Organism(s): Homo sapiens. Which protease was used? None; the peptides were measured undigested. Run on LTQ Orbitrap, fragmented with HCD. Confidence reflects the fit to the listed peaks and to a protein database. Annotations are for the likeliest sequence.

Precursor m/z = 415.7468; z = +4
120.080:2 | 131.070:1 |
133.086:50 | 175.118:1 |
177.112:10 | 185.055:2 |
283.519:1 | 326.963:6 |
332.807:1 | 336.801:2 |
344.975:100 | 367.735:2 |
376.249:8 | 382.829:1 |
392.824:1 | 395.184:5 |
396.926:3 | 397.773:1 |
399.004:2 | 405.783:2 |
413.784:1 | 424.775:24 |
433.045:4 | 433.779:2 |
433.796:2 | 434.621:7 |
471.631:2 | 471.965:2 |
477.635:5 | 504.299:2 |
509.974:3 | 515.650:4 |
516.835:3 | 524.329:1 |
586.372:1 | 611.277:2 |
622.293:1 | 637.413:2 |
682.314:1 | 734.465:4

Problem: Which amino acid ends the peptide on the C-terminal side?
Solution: It is arginine (R).

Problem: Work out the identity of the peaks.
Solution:
175.12  y1
376.25  y6²⁺
424.78  y7²⁺
283.52  y7³⁺
516.84  y9²⁺
396.93  y10³⁺
434.62  y11³⁺
477.64  y12³⁺
515.65  y13³⁺
524.33  y4-NH3
637.41  y5-NH3
734.47  y6-NH3
367.74  y6-NH3²⁺
586.37  y10-NH3²⁺
611.28  b5-NH3
682.31  b6-NH3

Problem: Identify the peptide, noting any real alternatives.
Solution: DNELRALPPLRLPR (99%)

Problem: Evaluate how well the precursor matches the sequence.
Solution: The theoretical value, m/z 415.7468, yields a relative error of 0.0 ppm.

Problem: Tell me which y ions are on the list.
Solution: y1, y6, y7, y9, y10, y11, y12 and y13.